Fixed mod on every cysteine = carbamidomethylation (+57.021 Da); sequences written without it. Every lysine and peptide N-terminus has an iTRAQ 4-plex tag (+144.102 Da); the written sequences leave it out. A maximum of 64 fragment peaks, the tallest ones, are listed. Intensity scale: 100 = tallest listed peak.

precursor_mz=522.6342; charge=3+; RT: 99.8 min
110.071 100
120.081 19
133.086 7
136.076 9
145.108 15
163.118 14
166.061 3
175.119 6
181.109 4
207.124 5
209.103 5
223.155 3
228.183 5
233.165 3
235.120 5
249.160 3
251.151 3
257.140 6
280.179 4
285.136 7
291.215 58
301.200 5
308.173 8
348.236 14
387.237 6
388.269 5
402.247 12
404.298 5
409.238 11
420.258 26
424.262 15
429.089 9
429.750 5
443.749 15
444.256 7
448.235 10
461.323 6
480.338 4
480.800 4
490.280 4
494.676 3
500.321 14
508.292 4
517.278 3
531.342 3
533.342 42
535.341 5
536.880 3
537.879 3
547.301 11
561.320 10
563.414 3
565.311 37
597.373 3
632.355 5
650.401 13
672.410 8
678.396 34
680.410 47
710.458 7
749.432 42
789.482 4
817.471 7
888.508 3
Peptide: YLSGIAHFLEK, firm
Modified residues: only the fixed ones | Calculated mass: 1564.8857 Da | Precursor mass error: -3.1 ppm | Intensity explained: 69% | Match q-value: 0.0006 | From protein: Mitochondrial-processing peptidase subunit alpha (PMPCA, Q10713) | Species: Homo sapiens
Fragment matches: imm(H) 110.071 | imm(F) 120.081 | imm(Y) 136.076 | int(AH-CO) 181.109 | int(AH) 209.103 | int(HF-CO) 257.140 | a1 280.179 | int(HF) 285.136 | y1 291.215 | b1 308.173 | y2-H2O 402.247 | y5(2+) 409.238 | y2 420.258 | b7(2+) 443.749 | b3-H2O 490.280 | b3 508.292 | b8(2+) 517.278 | y3 533.342 | b4-H2O 547.301 | b4 565.311 | a5 650.401 | b5 678.396 | y4 680.410 | b6 749.432 | y5 817.471 | y6 888.508

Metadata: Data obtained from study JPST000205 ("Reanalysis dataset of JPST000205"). Taxon: Homo sapiens. iTRAQ 4-plex labelled peptides from HCT116 clones, SCX fractionation, reversed-phase LC-MS/MS on LTQ Orbitrap Velos with HCD (and CID) fragmentation. Proteins were proteolysed with trypsin. These spectra were measured on LTQ Orbitrap Velos.